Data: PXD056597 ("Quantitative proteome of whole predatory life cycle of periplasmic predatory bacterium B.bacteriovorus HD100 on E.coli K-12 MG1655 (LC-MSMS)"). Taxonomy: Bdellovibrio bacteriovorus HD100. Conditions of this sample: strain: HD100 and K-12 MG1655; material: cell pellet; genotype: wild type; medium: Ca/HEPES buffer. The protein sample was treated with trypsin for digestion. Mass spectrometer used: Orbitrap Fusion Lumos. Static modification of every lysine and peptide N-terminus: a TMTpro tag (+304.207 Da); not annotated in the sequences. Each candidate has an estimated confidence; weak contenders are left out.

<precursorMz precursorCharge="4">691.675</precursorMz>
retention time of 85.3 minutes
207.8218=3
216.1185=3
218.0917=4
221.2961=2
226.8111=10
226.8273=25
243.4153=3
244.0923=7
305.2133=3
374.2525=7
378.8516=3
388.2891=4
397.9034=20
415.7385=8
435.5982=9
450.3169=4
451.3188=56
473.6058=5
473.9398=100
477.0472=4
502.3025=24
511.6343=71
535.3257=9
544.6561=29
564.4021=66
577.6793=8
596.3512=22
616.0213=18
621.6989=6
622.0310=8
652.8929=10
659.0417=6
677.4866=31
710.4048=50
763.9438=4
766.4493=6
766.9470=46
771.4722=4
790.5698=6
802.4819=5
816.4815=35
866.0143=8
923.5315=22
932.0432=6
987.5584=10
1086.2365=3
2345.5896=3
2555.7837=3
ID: TKTHDIDLVVDQLILK
Estimated confidence: confident
Runners-up: nothing close
Modified residues: only the fixed ones | Elemental formula: C107[13C]21H218N24[15N]6O35 | Monoisotopic mass: 2762.6728 Da | Intensity explained: 78% | Measured neutral mass: 2762.671 Da | Order not shown by the fragments: T1-D5
Ions assigned:
207.8218=3 = unknown
216.1185=3 = unknown
218.0917=4 = unknown
221.2961=2 = unknown
226.8111=10 = unknown
226.8273=25 = unknown
243.4153=3 = unknown
244.0923=7 = internal DQ
305.2133=3 = tag ion
374.2525=7 = unknown
378.8516=3 = unknown
388.2891=4 = unknown
397.9034=20 = b5(3+)
415.7385=8 = unknown
435.5982=9 = b6(3+)
450.3169=4 = unknown
451.3188=56 = y1
473.6058=5 = unknown
473.9398=100 = b7(3+)
477.0472=4 = unknown
502.3025=24 = unknown
511.6343=71 = b8(3+)
535.3257=9 = unknown
544.6561=29 = b9(3+)
564.4021=66 = y2
577.6793=8 = b10(3+)
596.3512=22 = b5(2+)
616.0213=18 = b11(3+)
621.6989=6 = unknown
622.0310=8 = unknown
652.8929=10 = b6(2+)
659.0417=6 = unknown
677.4866=31 = y3
710.4048=50 = b7(2+)
763.9438=4 = unknown
766.4493=6 = unknown
766.9470=46 = b8(2+)
771.4722=4 = unknown
790.5698=6 = y4
802.4819=5 = unknown
816.4815=35 = b9(2+)
866.0143=8 = b10(2+)
923.5315=22 = b11(2+)
932.0432=6 = unknown
987.5584=10 = b12(2+)
1086.2365=3 = unknown
2345.5896=3 = unknown
2555.7837=3 = unknown